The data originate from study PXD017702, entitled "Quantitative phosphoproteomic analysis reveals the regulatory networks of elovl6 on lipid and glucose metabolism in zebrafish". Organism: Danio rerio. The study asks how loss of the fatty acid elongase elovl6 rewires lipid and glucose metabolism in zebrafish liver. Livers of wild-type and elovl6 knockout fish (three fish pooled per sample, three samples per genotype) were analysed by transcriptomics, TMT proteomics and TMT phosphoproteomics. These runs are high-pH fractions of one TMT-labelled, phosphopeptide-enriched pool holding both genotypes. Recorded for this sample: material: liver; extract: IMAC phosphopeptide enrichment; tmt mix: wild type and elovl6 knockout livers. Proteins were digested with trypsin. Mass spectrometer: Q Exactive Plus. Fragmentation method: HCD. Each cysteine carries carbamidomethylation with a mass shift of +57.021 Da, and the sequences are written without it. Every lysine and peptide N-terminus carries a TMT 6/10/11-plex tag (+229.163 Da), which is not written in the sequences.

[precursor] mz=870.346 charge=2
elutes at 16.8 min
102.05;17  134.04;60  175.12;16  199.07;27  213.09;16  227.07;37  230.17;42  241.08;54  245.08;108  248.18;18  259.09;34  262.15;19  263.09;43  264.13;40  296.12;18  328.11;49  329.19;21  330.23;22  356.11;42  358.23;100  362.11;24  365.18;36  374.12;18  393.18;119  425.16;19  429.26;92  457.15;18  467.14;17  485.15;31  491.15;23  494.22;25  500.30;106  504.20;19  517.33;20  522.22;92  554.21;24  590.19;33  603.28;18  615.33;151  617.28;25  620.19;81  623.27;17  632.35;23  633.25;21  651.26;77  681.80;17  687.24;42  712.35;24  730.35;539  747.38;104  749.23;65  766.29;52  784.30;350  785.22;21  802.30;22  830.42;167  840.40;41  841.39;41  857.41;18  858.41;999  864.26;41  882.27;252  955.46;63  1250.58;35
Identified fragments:
134.04	y1
263.09	y2
785.22	y6
882.27	y7
358.23	b1
429.26	b2
500.30	b3
615.33	b4
730.35	b5
858.41	b6
955.46	b7
245.08	y2-H2O
374.12	y3-H2O
590.19	y5-H3PO4
687.24	y6-H3PO4
784.30	y7-H3PO4
864.26	y7-H2O
712.35	b5-H2O
840.40	b6-H2O
841.39	b6-NH3
1250.58	b10-H3PO4
330.23	a1
830.42	a6
241.08	int. EE-H2O
259.09	int. EE
362.11	int. PPS(ph)
491.15	int. PPS(ph)E
620.19	int. PPS(ph)EE
749.23	int. PPS(ph)EEE
102.05	imm(E)
230.17	whole tag
Shortlist:
#1 QAADDQPPS(ph)EEED [almost certain, 99%]
Modified residues: phosphorylation on S9 | Molecular formula: C64[13C]4H104N16[15N]O34P | Matched intensity: 77% | Bond coverage: 9 of 12 | From protein: E3 ubiquitin-protein ligase RNF113A (rnf113a, Q6DRF0) | Taxon: Danio rerio | Measured neutral mass: 1738.677 Da | Order not fixed by the main ion series: P8-E11